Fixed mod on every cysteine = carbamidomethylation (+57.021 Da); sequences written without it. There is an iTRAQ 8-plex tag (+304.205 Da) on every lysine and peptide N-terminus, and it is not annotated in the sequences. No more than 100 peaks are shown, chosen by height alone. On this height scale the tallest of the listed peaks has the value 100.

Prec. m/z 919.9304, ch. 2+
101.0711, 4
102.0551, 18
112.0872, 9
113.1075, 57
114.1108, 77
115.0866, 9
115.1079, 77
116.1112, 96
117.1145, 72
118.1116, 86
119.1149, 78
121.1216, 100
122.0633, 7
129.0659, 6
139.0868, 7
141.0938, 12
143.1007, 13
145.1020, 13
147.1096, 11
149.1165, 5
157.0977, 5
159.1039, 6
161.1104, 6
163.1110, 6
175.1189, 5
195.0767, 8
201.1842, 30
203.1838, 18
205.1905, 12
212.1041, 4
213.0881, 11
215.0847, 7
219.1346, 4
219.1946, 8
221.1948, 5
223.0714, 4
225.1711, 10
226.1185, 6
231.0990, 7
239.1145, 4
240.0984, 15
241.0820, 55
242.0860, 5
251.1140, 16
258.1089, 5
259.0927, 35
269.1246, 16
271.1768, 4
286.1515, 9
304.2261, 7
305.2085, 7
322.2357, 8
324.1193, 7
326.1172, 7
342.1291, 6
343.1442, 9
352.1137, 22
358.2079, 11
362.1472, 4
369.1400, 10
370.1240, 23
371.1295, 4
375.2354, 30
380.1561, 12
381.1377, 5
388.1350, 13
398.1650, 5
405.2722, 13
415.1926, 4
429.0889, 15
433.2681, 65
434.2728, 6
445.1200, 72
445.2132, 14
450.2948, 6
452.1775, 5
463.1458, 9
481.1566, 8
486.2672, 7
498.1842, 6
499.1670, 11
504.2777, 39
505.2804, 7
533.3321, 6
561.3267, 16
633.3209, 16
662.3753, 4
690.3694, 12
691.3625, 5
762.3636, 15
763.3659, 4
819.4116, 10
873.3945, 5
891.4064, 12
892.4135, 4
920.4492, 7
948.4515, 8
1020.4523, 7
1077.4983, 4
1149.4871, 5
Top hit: QQEEEEEEERLS [secure]
Mods: only the fixed ones
Elemental formula: C67[13C]7H119N20[15N]O33
Theoretical neutral mass: 1837.8484 Da
Error: -1.2 ppm
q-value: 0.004
From protein: Chromogranin-A (Chga, P10354)
Location: 342-353
Measured neutral mass: 1837.846 Da
Cleavage: one end was not made by the enzyme
Annotation: 101.0711 imm Q, 102.0551 imm E, 112.0872 imm R-NH3, 113.1075 tag reporter, 114.1108 tag reporter, 115.1079 tag reporter, 116.1112 tag reporter, 117.1145 tag reporter, 118.1116 tag reporter, 119.1149 tag reporter, 121.1216 tag reporter, 219.1346 y2, 305.2085 tag ion, 358.2079 y3-NH3, 370.1240 internal EEE-H2O, 371.1295 internal EEE-H2O isotope, 375.2354 y3, 388.1350 internal EEE, 405.2722 a1, 415.1926 internal EER, 433.2681 b1, 434.2728 b1 isotope, 486.2672 y4-H2O, 504.2777 y4, 505.2804 y4 isotope, 533.3321 a2, 561.3267 b2, 633.3209 y5, 662.3753 a3, 690.3694 b3, 691.3625 b3 isotope, 762.3636 y6, 763.3659 y6 isotope, 819.4116 b4, 873.3945 y7-H2O, 891.4064 y7, 892.4135 y7 isotope, 920.4492 a5, 948.4515 b5, 1020.4523 y8, 1077.4983 b6, 1149.4871 y9

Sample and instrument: Sampled organism(s): Rattus rattus. Recorded for this sample: material: INS-1E insulinoma cells; strain: INS-1E. The digesting enzyme was trypsin. Tandem mass spectra were obtained on LTQ Orbitrap Velos by means of HCD fragmentation.